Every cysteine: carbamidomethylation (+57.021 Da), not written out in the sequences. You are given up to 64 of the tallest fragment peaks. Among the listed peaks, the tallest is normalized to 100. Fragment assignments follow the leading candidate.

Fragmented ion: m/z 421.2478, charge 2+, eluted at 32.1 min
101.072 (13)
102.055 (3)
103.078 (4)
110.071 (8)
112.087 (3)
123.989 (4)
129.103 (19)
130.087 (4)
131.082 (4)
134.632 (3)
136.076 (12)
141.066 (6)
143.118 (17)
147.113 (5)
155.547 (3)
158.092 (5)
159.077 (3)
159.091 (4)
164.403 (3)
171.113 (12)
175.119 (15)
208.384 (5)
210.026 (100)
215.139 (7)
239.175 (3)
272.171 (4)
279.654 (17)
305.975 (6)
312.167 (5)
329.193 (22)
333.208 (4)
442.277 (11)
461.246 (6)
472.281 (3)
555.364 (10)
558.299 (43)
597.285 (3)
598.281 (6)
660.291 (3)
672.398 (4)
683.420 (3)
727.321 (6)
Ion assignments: y3+ 329.193 | y1+ 175.119 | Q immonium 101.072 | y4+ 442.277 | y5+ 555.364 | b2-H2O+ 141.066 | y3-NH3+ 312.167 | y1-NH3+ 158.092 | a2+ 131.082 | y6+ 683.420 | b2+ 159.077 | R-NH3 immonium 112.087
Leading candidate: TGQLLPGR - 95%
Modified residues: none
Formula: C36H64N12O11
From protein: Carotenoid-cleaving dioxygenase, mitochondrial (BCO2, Q9BYV7)
Residues: 340-347
Organism: Homo sapiens
Neutral mass: 840.481 Da

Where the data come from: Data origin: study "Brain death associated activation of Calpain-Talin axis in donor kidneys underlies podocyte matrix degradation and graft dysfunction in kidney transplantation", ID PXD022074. The sample was obtained from Homo sapiens. Experimental condition: run type: fraction series; material: kidney cortex biopsy, pooled; fraction: gel slice 09. The digesting enzyme was trypsin. Instrument = Q Exactive HF.